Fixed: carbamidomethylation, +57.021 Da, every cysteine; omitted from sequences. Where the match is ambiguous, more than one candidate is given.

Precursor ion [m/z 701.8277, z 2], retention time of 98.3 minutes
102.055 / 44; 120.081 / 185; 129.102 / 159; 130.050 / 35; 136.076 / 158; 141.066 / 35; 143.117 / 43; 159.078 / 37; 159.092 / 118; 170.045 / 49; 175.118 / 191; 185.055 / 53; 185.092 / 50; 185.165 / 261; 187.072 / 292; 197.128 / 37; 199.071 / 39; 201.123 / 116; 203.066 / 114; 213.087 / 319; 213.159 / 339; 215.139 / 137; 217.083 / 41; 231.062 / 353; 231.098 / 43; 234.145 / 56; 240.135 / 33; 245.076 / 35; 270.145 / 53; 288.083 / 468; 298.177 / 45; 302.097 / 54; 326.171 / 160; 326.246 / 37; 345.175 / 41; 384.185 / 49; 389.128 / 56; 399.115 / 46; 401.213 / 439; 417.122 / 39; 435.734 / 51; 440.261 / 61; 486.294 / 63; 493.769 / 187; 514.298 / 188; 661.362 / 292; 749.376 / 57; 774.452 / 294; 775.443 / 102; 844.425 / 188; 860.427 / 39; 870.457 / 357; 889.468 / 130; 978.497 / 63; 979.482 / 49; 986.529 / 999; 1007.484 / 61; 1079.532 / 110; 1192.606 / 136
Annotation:
* 102.055 = immonium E
* 120.081 = immonium F
* 159.078 = internal GE-CO
* 175.118 = y1
* 185.092 = internal PD-CO
* 187.072 = internal GE
* 203.066 = a2
* 213.087 = internal PD
* 231.062 = b2
* 288.083 = b3
* 302.097 = internal DGE
* 326.171 = internal PDI
* 384.185 = y3-NH3
* 389.128 = a4
* 399.115 = b4-H2O
* 401.213 = y3
* 417.122 = b4
* 493.769 = y8++
* 514.298 = y4
* 661.362 = y5
* 774.452 = y6
* 889.468 = y7
* 986.529 = y8
Best match: DDGEPDIFLPER
How sure: high, 99%
Not ruled out: none close
Calculated monoisotopic mass: 1401.6412 Da; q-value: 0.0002; Precursor neutral mass: 1401.641 Da

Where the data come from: Cleavage enzyme: trypsin. Fragmentation by HCD; spectra measured on Q Exactive HF.